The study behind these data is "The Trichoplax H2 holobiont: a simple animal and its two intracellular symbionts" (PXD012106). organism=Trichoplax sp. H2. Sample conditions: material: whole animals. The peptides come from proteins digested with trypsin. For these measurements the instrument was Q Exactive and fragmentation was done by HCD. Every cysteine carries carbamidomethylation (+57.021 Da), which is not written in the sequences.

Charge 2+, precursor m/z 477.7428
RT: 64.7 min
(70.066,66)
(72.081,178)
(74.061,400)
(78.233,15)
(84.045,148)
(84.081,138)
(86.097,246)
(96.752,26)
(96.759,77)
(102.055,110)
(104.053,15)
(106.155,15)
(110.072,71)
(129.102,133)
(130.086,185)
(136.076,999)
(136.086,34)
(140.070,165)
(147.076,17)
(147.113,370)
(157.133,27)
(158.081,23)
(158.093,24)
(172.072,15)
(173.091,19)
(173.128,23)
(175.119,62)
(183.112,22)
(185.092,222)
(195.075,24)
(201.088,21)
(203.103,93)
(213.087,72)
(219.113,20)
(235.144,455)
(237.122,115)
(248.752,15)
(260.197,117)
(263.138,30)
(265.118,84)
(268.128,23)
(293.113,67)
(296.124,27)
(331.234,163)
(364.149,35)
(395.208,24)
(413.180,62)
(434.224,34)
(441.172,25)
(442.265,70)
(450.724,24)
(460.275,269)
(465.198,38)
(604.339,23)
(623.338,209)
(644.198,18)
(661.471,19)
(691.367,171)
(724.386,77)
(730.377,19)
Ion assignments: 147.113: y1, 260.197: y2, 331.234: y3, 460.275: y4, 623.338: y5, 724.386: y6, 129.102: y1-H2O, 130.086: y1-NH3, 442.265: y4-H2O, 213.087: b2-H2O, 102.055: a1, 203.103: a2, 173.091: int(EA-CO), 201.088: int(EA), 237.122: int(TY-CO), 265.118: int(TY), 293.113: int(YE), 364.149: int(YEA), 465.198: int(TYEA), 74.061: imm(T), 84.045: imm(E-H2O), 84.081: imm(K-NH3), 86.097: imm(L/I), 136.076: imm(Y)
Call: ETTYEAIK
Assignment confidence: almost certain, 99%
Not ruled out: none
Modified residues: none
Calculated mass: 953.4706 Da
Precursor mass error: +0.5 ppm
Share of listed intensity explained: 66%
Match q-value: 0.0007
From protein: Glyceraldehyde-3-phosphate dehydrogenase (TRIADDRAFT_64020, B3RZS0)
Protein positions: 251-258
Precursor neutral mass: 953.471 Da
Order not fixed by the main ion series: E1-T2